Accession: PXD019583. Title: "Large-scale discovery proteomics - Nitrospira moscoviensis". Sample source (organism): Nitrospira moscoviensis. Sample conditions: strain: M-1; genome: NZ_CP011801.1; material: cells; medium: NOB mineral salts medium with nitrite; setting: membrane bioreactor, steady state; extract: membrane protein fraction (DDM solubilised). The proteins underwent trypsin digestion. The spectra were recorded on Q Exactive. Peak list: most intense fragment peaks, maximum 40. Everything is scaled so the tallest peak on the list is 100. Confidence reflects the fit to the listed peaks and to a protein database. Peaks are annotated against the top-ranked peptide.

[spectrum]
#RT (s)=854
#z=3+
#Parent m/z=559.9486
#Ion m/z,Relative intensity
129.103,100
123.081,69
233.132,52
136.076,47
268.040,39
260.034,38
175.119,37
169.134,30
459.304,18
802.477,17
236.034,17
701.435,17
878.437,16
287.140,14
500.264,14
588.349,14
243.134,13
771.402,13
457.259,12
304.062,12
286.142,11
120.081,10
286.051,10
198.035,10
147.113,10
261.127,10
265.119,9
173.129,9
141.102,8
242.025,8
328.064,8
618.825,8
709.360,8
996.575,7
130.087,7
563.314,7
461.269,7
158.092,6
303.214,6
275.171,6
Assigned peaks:
* 175.12 = y1 +R
* 303.21 = y2 +K
* 459.30 = y4 +GV
* 588.35 = y5 +E
* 701.44 = y6 +L
* 802.48 = y7 +T
* 996.58 = y9 +GH
* 563.31 = y10++ +E
* 709.36 = y12++ +YE
* 261.13 = b2 +M[Oxidation]L
* 158.09 = y1-NH3
* 461.27 = y8-H2O++
* 618.83 = y11-H2O++
* 233.13 = a2
* 286.14 = internal-EGV
* 136.08 = imm(Y)
Candidates, best first: {"M[Oxidation]LYEEGHTLEGVKR": "high"}
Mods: oxidation on M1
Molecular formula: C72H116N20O24S
Theoretical neutral mass: 1676.8192 Da
Mass error: +2.8 ppm
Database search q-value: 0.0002
Precursor neutral mass: 1676.824 Da